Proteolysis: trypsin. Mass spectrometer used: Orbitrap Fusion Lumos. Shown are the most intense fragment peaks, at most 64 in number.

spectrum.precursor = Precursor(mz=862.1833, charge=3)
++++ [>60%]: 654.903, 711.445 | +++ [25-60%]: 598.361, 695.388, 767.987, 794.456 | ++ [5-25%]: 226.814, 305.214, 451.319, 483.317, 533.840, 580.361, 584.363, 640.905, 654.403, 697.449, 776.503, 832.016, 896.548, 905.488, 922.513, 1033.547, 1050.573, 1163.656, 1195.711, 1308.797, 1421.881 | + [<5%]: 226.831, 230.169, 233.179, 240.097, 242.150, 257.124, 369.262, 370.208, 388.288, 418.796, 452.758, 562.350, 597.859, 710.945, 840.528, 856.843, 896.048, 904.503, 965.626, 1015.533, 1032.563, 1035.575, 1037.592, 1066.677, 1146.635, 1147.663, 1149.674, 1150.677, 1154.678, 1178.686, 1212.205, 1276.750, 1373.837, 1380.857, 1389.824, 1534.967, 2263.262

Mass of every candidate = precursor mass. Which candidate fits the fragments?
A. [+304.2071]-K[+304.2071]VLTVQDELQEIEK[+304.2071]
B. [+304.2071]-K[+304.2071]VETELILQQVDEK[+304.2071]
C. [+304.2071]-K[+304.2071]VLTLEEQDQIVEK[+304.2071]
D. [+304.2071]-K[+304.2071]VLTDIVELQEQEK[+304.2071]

Candidate B. The b and y ion matches total 4 for A, 25 for B, 7 for C and 4 for D.

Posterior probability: 99%
Peak annotations:
- internal LQ, 242.150
- internal QQ, 257.124
- intact tag, 305.214
- b1++, 369.262
- internal LQQ, 370.208
- b2++, 418.796
- y1, 451.319
- y5-H2O++, 452.758
- b3++, 483.317
- b4++, 533.840
- y2-H2O, 562.350
- y2, 580.361
- b5++, 598.361
- b6++, 654.903
- y3, 695.388
- b7++, 711.445
- b8++, 767.987
- y4, 794.456
- b9++, 832.016
- b10++, 896.048
- b10++ isotope, 896.548
- y5-H2O, 904.503
- y5-NH3, 905.488
- y5, 922.513
- b3, 965.626
- y6-H2O, 1032.563
- y6-NH3, 1033.547
- y6, 1050.573
- b4, 1066.677
- y7-NH3, 1146.635
- y7, 1163.656
- b5-NH3, 1178.686
- b5, 1195.711
- y8, 1276.750
- b6, 1308.797
- y9, 1389.824
- b7, 1421.881
- b8, 1534.967